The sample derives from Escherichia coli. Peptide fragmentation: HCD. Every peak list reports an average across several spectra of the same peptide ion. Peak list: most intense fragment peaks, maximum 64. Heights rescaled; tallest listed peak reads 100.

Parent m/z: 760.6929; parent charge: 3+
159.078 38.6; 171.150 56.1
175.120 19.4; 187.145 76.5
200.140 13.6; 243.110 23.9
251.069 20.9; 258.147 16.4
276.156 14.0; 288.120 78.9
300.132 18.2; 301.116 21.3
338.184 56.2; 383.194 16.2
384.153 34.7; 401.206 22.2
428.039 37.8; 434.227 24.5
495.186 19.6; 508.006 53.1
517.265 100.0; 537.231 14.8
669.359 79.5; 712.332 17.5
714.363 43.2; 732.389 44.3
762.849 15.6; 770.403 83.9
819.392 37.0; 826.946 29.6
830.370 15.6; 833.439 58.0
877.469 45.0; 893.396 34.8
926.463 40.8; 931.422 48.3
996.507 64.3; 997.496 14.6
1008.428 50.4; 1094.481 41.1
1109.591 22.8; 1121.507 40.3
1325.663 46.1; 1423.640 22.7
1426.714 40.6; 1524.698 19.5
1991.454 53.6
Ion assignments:
- y5-H2O, 517.265
- y14-H3PO4++, 770.403
- GET internal, 288.120
- y9-H3PO4, 996.507
- y8-H3PO4, 833.439
- y8, 931.422
- y12-H3PO4, 1325.663
- y16-H3PO4++, 877.469
- y7-H3PO4, 732.389
- y9, 1094.481
- y16++, 926.463
- y13-H3PO4, 1426.714
- SA internal, 159.078
- y14++, 819.392
- y15-H3PO4++, 826.946
- y4, 434.227
- b3, 243.110
- y10-H3PO4, 1109.591
- y12, 1423.640
- GETI internal, 401.206
- NGE internal, 301.116
- y13, 1524.698
- b4, 300.132
- y12++, 712.332
- y2-H2O, 258.147
- y13++, 762.849
- y7, 830.370
- y9-H3PO4 13C, 997.496
- y2, 276.156
Peptide: AGNGETILTSELYTS(ph)KTSAEK - 0.60 / AGNGETILTSELYTSKT(ph)SAEK - 0.30 / AGNGETILTSELYTSKTS(ph)AEK - 0.05
Protein: UPF0339 protein YegP (yegP, P76402)
Protein's organism: Escherichia coli